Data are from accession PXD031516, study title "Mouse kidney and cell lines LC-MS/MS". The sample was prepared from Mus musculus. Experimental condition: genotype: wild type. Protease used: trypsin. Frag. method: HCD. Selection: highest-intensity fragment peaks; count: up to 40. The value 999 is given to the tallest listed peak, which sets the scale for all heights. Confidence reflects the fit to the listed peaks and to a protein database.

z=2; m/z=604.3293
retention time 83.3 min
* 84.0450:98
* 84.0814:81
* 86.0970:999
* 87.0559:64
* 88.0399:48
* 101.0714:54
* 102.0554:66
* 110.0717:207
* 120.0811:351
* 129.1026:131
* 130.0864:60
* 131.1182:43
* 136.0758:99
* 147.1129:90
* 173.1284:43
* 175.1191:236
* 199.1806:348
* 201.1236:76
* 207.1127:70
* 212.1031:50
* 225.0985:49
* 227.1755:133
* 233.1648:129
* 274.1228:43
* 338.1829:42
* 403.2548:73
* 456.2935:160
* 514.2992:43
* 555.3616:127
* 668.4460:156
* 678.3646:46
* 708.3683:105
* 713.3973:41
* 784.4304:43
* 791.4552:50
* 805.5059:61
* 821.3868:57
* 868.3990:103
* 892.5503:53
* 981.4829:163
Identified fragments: 175.1191 y1, 708.3683 y5, 868.3990 y6, 981.4829 y7, 227.1755 b2, 199.1806 a2, 274.1228 internal-LC(cam), 84.0450 Imm-E-H2O, 86.0970 Imm-L/I, 101.0714 Imm-Q, 102.0554 Imm-E, 136.0758 Imm-Y
Likeliest peptide: LILC(cam)YEIQR (prob. 99%)
Modifications: carbamidomethylation on C4
Calculated monoisotopic mass: 1206.6431 Da
Matched intensity: 50%
Bond coverage: 4 of 8
Protein's organism: Mus musculus
Observed mass: 1206.644 Da
Residues the ladder does not order: Y5-Q8